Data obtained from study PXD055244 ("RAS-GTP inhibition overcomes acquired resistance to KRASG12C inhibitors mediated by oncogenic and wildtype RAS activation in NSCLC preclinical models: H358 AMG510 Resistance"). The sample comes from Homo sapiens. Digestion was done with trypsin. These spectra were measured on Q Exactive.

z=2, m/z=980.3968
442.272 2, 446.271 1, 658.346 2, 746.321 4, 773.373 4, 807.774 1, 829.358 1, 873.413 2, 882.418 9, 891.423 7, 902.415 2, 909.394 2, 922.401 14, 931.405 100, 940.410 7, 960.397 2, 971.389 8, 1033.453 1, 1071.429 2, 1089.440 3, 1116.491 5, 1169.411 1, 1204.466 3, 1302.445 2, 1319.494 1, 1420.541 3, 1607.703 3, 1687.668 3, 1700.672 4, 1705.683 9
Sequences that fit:
  [TMTpro]-HTDDEMT[Phospho]GY[Phospho]VATR - very strong
Mods: a TMTpro tag on the N-terminus, phosphorylation on T7 and phosphorylation on Y9
Chemical formula: C69[13C]7H121N19[15N]2O33P2S
Monoisotopic mass: 1958.7807 Da
Source protein: Mitogen-activated protein kinase 14 (MAPK14, Q16539)
Taxon: Homo sapiens
Precursor neutral mass: 1958.779 Da
Order not fixed by the main ion series: T2-D3, G8-Y9, V10-R13
Matched peaks:
* 442.272 = b1+
* 446.271 = y4+
* 658.346 = b3+
* 746.321 = y6+
* 773.373 = b4+
* 829.358 = y7-H3PO4+
* 902.415 = b5+
* 931.405 = prec-H3PO4++
* 960.397 = y8-H3PO4+
* 971.389 = prec-H2O++
* 1033.453 = b6+
* 1089.440 = y9-H3PO4+
* 1116.491 = b7-H3PO4+
* 1169.411 = y9-H2O+
* 1204.466 = y10-H3PO4+
* 1302.445 = y10+
* 1319.494 = y11-H3PO4+
* 1420.541 = y12-H3PO4+